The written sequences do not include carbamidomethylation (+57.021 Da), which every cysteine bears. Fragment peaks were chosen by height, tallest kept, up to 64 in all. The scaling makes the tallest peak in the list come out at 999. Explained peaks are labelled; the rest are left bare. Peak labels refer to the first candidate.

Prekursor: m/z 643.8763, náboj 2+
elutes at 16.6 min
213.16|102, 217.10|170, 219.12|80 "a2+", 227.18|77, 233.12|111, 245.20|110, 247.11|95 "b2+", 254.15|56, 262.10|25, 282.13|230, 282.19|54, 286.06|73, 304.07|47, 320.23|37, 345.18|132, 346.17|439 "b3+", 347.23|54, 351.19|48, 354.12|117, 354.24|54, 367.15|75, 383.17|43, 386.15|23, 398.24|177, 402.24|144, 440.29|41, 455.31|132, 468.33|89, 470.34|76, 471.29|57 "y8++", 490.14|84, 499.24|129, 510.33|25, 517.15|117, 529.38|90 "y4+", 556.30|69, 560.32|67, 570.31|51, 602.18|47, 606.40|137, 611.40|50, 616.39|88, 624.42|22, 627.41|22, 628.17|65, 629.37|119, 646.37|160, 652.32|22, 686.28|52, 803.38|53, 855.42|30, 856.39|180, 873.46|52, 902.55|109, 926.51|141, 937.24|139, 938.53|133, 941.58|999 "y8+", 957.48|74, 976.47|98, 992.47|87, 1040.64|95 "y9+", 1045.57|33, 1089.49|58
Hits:
1. M(ox)VVPESVLLKR: highly likely
Modifications: oxidation on M1; Formula: C57H103N15O16S; Theoretical neutral mass: 1285.7428 Da; Error: -3.7 ppm; Cleavages seen: 3 of 10; Source protein: Uncharacterized protein (LOC123123313, A0A3B6MZQ3); Protein positions: 8-18; Observed mass: 1285.738 Da

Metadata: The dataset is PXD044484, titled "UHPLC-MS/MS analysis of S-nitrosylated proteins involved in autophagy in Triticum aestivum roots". Sampled organism(s): Triticum aestivum. Conditions of this sample: strain: Kazanskaya Yubileinaya; material: root tips; extract: water-soluble proteins, in-gel trypsin digest of excised gel band. Proteolysis: trypsin. Note that the instrument was timsTOF Pro 2.